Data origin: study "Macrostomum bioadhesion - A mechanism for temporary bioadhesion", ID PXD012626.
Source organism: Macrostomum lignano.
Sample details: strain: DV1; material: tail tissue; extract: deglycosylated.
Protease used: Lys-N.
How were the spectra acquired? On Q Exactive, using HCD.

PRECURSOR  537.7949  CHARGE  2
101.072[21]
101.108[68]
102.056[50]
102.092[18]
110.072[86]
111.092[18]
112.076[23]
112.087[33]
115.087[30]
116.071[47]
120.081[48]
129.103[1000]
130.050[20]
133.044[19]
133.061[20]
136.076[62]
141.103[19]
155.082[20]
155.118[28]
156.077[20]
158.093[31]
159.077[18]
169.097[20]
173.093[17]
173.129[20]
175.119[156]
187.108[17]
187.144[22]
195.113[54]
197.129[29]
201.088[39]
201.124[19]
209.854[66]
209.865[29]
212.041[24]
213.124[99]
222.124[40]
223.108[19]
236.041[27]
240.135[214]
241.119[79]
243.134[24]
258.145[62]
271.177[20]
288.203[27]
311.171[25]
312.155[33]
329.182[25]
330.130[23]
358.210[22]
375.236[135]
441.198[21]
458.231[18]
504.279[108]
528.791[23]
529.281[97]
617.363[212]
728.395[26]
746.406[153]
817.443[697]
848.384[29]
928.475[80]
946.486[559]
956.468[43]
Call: KEAELESLR
Confidence: confident
Modified residues: none; Elemental formula: C45H79N13O17; Error: +3.3 ppm; Observed mass: 1073.575 Da
Explained peaks:
a_1	101.108
Imm-E	102.056
Imm-R-NH3	112.087
y_1-NH3	158.093
internal EA-CO	173.093
internal SL-CO	173.129
y_1	175.119
internal EA	201.088
internal SL	201.124
b_2-H2O	240.135
b_2-NH3	241.119
internal EL	243.134
b_2	258.145
y_2-NH3	271.177
y_2	288.203
b_3-H2O	311.171
b_3-NH3	312.155
b_3	329.182
internal EAE	330.130
y_3-NH3	358.210
y_3	375.236
b_4-NH3	441.198
y_4	504.279
precursor-H2O^2+	528.791
precursor-NH3^2+	529.281
y_5	617.363
y_6-H2O	728.395
y_6	746.406
y_7	817.443
y_8-H2O	928.475
y_8	946.486